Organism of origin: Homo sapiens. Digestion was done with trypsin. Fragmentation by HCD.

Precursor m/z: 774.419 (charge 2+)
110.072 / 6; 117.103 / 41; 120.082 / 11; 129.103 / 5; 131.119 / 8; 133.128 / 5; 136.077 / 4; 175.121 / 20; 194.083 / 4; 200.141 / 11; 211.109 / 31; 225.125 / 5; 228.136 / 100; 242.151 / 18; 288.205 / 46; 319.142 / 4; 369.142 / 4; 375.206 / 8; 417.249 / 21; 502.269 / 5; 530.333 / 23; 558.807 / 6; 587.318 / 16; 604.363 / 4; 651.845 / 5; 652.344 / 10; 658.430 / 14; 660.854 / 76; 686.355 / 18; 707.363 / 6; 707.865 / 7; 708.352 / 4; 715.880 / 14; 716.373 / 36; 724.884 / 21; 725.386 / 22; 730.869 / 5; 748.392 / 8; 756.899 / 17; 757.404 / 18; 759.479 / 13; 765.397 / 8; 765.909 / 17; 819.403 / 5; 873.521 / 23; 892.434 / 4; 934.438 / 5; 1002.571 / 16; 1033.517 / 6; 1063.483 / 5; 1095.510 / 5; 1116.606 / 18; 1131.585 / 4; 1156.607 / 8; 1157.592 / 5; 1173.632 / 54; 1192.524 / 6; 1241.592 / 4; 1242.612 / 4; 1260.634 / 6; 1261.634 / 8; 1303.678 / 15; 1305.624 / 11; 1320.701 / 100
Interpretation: VQFGNENTKLELR
P(correct): 99%
Other candidates: -
Modifications: none; Elemental formula: C67H110N20O22; Calculated monoisotopic mass: 1546.8104 Da; Matched intensity: 75%; Backbone bonds with an ion: 12 of 12; Protein: RNA-binding protein 26 (RBM26, Q5T8P6); Protein positions: 525-537; Observed mass: 1546.823 Da; Order not fixed by the main ion series: none
Explained peaks: 120.082 = imm. F, 175.121 = y1, 200.141 = a2, 211.109 = b2-NH3, 228.136 = b2, 288.205 = y2, 319.142 = internal-FGN, 375.206 = b3, 417.249 = y3, 530.333 = y4, 558.807 = y9++, 587.318 = y10++, 651.845 = y11-H2O++, 652.344 = y11-NH3++, 658.430 = y5, 660.854 = y11++, 715.880 = y12-H2O++, 716.373 = y12-NH3++, 724.884 = y12++, 725.386 = y12++ isotope, 759.479 = y6, 765.909 = p-NH3++, 873.521 = y7, 1002.571 = y8, 1116.606 = y9, 1131.585 = b10, 1156.607 = y10-NH3, 1173.632 = y10, 1242.612 = b11-H2O, 1260.634 = b11, 1261.634 = b11 isotope, 1303.678 = y11-NH3, 1320.701 = y11